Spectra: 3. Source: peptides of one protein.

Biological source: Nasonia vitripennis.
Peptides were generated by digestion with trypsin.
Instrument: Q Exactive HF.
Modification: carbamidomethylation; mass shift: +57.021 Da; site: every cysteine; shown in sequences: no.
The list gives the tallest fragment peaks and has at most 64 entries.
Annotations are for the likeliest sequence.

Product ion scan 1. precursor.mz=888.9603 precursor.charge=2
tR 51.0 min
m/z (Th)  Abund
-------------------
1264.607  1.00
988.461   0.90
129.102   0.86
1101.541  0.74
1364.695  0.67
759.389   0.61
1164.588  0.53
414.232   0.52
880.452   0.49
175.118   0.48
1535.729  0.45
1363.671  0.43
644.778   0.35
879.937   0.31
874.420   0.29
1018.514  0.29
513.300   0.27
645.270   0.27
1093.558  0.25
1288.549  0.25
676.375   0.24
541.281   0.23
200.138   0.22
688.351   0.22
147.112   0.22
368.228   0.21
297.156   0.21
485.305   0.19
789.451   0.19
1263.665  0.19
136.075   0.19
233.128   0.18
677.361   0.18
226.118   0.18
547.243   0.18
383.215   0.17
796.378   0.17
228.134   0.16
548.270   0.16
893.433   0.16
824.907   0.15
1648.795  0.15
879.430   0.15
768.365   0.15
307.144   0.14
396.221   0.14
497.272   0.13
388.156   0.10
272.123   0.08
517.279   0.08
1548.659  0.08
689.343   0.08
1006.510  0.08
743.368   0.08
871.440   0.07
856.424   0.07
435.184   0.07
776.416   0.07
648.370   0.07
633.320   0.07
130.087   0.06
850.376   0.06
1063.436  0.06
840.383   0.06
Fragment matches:
175.118  y1 +R
383.215  y3 +AH
541.281  y5 +GT
688.351  y6 +F
759.389  y7 +A
874.420  y8 +D
988.461  y9 +N
1101.541  y10 +I
1264.607  y11 +Y
1363.671  y12 +V
1535.729  y14 +GD
768.365  y14 2+
1648.795  y15 +L
824.907  y15 2+
414.232  b4
513.300  b5 +V
676.375  b6 +Y
789.451  b7 +I
1018.514  b9 +ND
396.221  b4-H2O
689.343  b13-NH3 2+
485.305  a5
648.370  a6
879.937  precursor-H2O 2+
880.452  precursor-NH3 2+
200.138  IN-CO internal
228.134  IN internal
272.123  GDV internal
435.184  GDVY internal
136.075  immonium Y
Top candidate: KLGDVYINDAFGTAHR
Confidence: probable
Lower-ranked matches: none

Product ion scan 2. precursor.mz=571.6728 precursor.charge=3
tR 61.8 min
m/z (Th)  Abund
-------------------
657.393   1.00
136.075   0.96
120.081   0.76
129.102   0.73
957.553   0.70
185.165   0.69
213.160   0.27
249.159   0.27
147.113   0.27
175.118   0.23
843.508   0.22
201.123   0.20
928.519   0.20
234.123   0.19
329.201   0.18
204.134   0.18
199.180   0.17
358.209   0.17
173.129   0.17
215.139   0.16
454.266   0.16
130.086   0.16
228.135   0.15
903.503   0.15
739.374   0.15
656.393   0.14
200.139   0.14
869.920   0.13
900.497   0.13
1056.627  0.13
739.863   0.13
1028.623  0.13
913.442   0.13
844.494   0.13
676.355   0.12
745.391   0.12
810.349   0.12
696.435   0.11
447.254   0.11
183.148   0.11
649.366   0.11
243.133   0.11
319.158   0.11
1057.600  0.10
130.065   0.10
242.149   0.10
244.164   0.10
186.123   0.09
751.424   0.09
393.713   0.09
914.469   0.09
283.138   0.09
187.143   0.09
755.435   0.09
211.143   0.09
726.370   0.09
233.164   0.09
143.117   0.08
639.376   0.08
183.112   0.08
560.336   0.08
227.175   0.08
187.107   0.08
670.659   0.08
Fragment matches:
147.113  y1 +K
204.134  y2 +G
319.158  y3 +D
447.254  y4 +K
560.336  y5 +L
657.393  y6 +P
329.201  y6 2+
213.160  b2 +VL
696.435  b6
843.508  b7 +F
957.553  b8 +N
1056.627  b9 +V
755.435  b13 2+
129.102  y1-H2O
130.086  y1-NH3
186.123  y2-H2O
187.107  y2-NH3
639.376  y6-H2O
233.164  b4-NH3 2+
185.165  a2
1028.623  a9
183.148  PL-CO internal
199.180  LI-CO internal
211.143  PL internal
227.175  LI internal
454.266  PLKD internal
120.081  immonium F
Top candidate: VLIRVDFNVPLKDGK
Confidence: secure
Lower-ranked matches: none

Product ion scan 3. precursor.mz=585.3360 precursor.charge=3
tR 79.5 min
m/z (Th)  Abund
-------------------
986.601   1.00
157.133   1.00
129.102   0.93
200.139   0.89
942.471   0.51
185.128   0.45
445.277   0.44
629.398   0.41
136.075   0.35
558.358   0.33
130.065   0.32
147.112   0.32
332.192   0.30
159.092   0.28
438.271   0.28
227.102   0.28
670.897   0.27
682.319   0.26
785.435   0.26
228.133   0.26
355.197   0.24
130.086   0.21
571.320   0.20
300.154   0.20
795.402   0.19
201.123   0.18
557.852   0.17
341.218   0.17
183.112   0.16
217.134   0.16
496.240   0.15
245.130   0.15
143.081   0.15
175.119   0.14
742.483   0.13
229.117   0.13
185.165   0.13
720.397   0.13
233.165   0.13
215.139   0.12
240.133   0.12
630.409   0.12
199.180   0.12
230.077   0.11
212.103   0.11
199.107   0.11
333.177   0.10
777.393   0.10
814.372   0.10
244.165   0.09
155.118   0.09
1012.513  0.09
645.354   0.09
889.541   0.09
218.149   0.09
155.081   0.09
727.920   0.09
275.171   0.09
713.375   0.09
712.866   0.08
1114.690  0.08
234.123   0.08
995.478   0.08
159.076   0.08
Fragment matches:
147.112  y1 +K
218.149  y2 +A
275.171  y3 +G
332.192  y4 +G
445.277  y5 +L
558.358  y6 +I
629.398  y7 +A
742.483  y8 +L
889.541  y9 +F
986.601  y10 +P
1114.690  y11 +K
557.852  y11 2+
670.897  y13 2+ +PE
727.920  y14 2+ +N
785.435  y15 2+ +D
185.128  b2 +AL
300.154  b3 +D
1012.513  b9
129.102  y1-H2O
130.086  y1-NH3
200.139  y2-H2O
201.123  y2-NH3
995.478  b9-NH3
157.133  a2
199.107  PE-CO internal
212.103  NP internal
217.134  PF-CO internal
227.102  PE internal
228.133  LGG internal
229.117  LD internal
230.077  DN internal
245.130  PF internal
341.218  ILGG internal
355.197  PEK internal
Top candidate: ALDNPEKPFLAILGGAK
Confidence: secure
Lower-ranked matches: none

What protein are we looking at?
Phosphoglycerate kinase (A0A7M7LML8).

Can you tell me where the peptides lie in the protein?
VLIRVDFNVPLKDGK (71-85), KLGDVYINDAFGTAHR (207-222), ALDNPEKPFLAILGGAK (251-267).

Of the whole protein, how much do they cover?
48 of 468 residues; coverage 10%.